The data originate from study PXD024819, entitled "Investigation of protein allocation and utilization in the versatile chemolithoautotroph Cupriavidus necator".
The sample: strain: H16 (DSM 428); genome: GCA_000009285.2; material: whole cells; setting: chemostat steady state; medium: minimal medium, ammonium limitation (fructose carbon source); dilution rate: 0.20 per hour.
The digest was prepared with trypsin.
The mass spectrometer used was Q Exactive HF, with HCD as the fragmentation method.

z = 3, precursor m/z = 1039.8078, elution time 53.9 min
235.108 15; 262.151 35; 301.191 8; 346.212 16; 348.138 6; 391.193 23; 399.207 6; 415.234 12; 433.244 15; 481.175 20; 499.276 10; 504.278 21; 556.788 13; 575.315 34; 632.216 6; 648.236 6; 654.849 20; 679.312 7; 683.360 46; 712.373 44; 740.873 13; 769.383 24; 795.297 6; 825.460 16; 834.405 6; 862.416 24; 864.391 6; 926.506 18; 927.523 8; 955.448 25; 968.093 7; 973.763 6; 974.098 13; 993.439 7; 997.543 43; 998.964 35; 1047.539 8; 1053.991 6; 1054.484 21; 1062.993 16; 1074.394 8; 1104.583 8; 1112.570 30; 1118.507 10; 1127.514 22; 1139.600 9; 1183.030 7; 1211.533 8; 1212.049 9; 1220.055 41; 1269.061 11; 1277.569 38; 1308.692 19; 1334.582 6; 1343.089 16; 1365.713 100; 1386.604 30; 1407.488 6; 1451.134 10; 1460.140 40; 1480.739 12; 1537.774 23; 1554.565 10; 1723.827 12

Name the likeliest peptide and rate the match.
VVFSMDGQEQSGEGEGN[+0.9840]GPVDATLHAIESR
Estimated probability: 0.99
Could also be: nothing close

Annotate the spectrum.
y2 = 262.151, y3 = 391.193, y4 = 504.278, y5 = 575.315, y6 = 712.373, y7 = 825.460, y8 = 926.506, y9 = 997.543, y9^2 = 499.276, y10 = 1112.570, y10^2 = 556.788, y12 = 1308.692, y12^2 = 654.849, y13 = 1365.713, y13^2 = 683.360, y14 = 1480.739, y14^2 = 740.873, y15 = 1537.774, y15^2 = 769.383, y17 = 1723.827, y17^2 = 862.416, y19^2 = 955.448, y20^2 = 998.964, y21^2 = 1062.993, y22^2 = 1127.514, y24^2 = 1220.055, y25^2 = 1277.569, y26^2 = 1343.089, y27^2 = 1386.604, y28^2 = 1460.140, y28^3 = 973.763, b3 = 346.212, b4 = 433.244, b6 = 679.312, b8 = 864.391, b9 = 993.439, y21-H2O^2 = 1053.991, y21-NH3^2 = 1054.484, y22-H2O^2 = 1118.507, y23-NH3^2 = 1183.030, y24-NH3^2 = 1211.533, y25-NH3^2 = 1269.061, y26-NH3^2 = 1334.582, y28-H2O^2 = 1451.134, b4-H2O = 415.234, internal-FS = 235.108, internal-FSMD = 481.175, y28^3 13C = 974.098